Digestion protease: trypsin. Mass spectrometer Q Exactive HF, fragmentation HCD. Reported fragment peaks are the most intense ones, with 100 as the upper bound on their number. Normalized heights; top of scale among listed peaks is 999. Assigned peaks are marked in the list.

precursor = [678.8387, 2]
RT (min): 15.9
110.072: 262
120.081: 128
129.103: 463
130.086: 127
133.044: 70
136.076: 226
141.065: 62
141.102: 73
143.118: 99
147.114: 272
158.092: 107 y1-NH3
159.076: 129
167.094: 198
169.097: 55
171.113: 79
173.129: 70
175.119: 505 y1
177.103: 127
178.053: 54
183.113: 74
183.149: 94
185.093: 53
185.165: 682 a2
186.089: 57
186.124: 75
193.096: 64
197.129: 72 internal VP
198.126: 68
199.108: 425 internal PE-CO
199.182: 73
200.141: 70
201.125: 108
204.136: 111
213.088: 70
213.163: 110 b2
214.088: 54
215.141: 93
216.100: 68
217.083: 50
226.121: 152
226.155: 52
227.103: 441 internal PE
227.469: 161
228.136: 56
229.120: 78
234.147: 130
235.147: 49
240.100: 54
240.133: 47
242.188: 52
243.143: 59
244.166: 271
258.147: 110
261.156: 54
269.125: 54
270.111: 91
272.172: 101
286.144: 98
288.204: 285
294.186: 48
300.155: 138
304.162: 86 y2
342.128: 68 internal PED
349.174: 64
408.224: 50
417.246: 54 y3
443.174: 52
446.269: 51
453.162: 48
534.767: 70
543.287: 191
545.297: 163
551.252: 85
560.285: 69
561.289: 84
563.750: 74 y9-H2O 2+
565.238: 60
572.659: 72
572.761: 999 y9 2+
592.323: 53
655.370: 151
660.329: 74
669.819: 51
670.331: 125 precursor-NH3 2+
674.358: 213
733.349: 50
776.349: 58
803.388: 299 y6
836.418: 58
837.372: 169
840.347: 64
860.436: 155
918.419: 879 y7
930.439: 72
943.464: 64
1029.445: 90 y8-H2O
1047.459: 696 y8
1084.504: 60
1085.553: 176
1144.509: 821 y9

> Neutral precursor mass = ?
First m/z − 1.00728, then × 2: 1355.663 Da.

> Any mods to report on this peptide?
No.

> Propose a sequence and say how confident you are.
LVPEDEEQLER
Estimated confidence: 99%

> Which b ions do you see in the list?
b2.